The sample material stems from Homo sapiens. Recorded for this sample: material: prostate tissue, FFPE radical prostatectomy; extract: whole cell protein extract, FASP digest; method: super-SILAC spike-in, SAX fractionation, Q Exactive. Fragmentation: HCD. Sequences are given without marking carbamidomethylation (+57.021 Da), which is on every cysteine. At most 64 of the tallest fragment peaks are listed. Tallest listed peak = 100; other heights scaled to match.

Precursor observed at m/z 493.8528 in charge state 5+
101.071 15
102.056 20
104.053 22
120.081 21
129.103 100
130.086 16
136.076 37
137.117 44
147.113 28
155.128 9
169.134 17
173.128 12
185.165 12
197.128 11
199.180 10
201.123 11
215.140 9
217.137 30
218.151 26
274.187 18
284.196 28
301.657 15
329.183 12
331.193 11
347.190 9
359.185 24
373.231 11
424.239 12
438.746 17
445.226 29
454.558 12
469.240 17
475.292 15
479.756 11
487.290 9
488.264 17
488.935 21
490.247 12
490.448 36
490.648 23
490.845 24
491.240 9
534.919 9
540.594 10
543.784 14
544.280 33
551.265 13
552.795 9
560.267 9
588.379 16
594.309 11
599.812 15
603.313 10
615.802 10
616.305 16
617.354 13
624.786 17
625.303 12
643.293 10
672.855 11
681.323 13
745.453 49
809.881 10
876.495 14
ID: RAMKDEEKMELQEMQLKEAK
Match probability: 0.50
Other possibilities: RAMKDEEKMEIQEMQLKEAK (0.50)
The sequence fits with Ile and with Leu.
Matched peaks (top candidate): {"101.071": "immonium Q", "102.056": "immonium E", "104.053": "immonium M", "129.103": "y1-H2O+", "130.086": "y1-NH3+", "147.113": "y1+", "201.123": "y2-NH3+", "218.151": "y2+", "301.657": "b5++", "329.183": "y3-H2O+", "331.193": "a3+", "347.190": "y3+", "359.185": "b3+", "424.239": "y7++", "454.558": "b11+++", "475.292": "y4+", "479.756": "y8-H2O++", "487.290": "b4+", "490.247": "prec-H2O^5", "490.448": "prec-NH3^5", "490.648": "prec-NH3^5 isotope", "490.845": "prec-NH3^5 2nd isotope", "543.784": "y9-H2O++", "544.280": "y9-NH3++", "551.265": "b9-H2O++", "552.795": "y9++", "560.267": "b9++", "588.379": "y5+", "624.786": "b10++", "681.323": "b11++", "809.881": "b13++"}